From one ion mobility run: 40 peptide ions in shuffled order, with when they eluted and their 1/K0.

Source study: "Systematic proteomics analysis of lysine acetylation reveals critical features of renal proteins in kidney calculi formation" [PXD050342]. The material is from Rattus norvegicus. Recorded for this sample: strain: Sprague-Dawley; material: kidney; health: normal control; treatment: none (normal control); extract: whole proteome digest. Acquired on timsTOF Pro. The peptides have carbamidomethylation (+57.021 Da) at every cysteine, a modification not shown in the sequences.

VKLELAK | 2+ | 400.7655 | 18.0 min | 0.804
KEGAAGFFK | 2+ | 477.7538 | 18.8 min | 0.828
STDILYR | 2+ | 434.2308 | 23.8 min | 0.791
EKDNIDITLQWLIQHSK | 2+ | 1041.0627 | 77.7 min | 1.319
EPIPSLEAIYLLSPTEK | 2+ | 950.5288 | 80.7 min | 1.195
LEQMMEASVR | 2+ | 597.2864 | 28.2 min | 0.944
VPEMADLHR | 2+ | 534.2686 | 21.6 min | 0.898
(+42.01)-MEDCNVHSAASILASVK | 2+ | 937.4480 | 66.6 min | 1.188
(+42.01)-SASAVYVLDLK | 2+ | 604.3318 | 76.5 min | 0.968
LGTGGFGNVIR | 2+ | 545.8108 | 43.0 min | 0.892
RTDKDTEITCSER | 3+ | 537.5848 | 7.6 min | 0.874
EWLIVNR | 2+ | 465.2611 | 48.4 min | 0.827
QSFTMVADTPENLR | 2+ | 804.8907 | 49.4 min | 1.050
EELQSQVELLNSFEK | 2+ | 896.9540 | 67.9 min | 1.149
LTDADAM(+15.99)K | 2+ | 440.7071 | 10.8 min | 0.796
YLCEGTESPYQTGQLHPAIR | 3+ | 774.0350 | 40.2 min | 0.998
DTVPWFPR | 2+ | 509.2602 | 68.1 min | 0.852
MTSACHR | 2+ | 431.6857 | 4.5 min | 0.784
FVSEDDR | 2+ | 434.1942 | 8.8 min | 0.804
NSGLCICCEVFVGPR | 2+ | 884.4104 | 62.6 min | 1.106
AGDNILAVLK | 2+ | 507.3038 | 61.1 min | 0.850
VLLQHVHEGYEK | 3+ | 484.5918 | 14.7 min | 0.821
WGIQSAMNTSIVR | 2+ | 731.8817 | 59.7 min | 1.026
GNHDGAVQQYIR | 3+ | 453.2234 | 18.2 min | 0.804
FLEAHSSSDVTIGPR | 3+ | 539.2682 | 31.9 min | 0.834
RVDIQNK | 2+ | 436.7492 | 6.5 min | 0.818
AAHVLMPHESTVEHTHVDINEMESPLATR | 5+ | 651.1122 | 44.7 min | 0.973
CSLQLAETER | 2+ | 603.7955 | 25.4 min | 0.934
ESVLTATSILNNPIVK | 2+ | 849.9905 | 76.5 min | 1.130
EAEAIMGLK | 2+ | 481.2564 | 34.7 min | 0.845
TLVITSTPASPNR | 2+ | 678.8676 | 32.8 min | 0.985
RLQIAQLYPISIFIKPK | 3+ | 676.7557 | 78.5 min | 0.992
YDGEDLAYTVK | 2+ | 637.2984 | 35.1 min | 0.960
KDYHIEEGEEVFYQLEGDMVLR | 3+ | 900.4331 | 78.3 min | 1.010
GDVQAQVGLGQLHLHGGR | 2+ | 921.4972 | 37.1 min | 1.202
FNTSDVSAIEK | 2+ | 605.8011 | 31.9 min | 0.936
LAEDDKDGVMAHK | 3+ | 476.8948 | 8.7 min | 0.794
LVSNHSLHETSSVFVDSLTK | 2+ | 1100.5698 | 44.5 min | 1.283
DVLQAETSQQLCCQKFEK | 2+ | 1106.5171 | 38.4 min | 1.259
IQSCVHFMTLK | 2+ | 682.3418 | 40.7 min | 1.000